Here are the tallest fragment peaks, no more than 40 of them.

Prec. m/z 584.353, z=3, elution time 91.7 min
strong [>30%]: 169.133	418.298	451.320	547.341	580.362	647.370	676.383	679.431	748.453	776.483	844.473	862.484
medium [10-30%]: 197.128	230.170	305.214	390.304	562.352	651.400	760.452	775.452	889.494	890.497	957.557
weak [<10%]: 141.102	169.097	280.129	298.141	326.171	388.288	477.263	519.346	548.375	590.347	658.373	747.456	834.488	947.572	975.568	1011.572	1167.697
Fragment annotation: {"451.320": "y1 +K(tmtpro)", "580.362": "y2 +E", "679.431": "y3 +V", "776.483": "y4 +P", "418.298": "b1 +(tmtpro)-I", "547.341": "b2 +E", "676.383": "b3 +E", "775.452": "b4 +V", "862.484": "b5 +S", "975.568": "b6 +L", "562.352": "y2-H2O", "658.373": "b3-H2O", "844.473": "b5-H2O", "957.557": "b6-H2O", "390.304": "a1", "519.346": "a2", "747.456": "a4", "834.488": "a5", "947.572": "a6", "169.133": "int PV-CO", "197.128": "int PV", "326.171": "int PVE", "305.214": "intact tag"}
Peptide: (tmtpro)-IEEVSLPVEK(tmtpro) (prob. 99%)
Elemental formula: C67[13C]14H137N13[15N]4O24
Share of listed intensity explained: 79%
From protein: Protein arginine N-methyltransferase 3 (Prmt3, Q922H1)
Protein positions: 310-319
Species: Mus musculus
Stretches of unproven order: none

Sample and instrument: Species: Mus musculus. Conditions of this sample: material: chondrocytes; extract: total protein (unenriched); fraction: 01. Peptides were produced with trypsin as the protease. The instrument in this experiment was Orbitrap Fusion Lumos.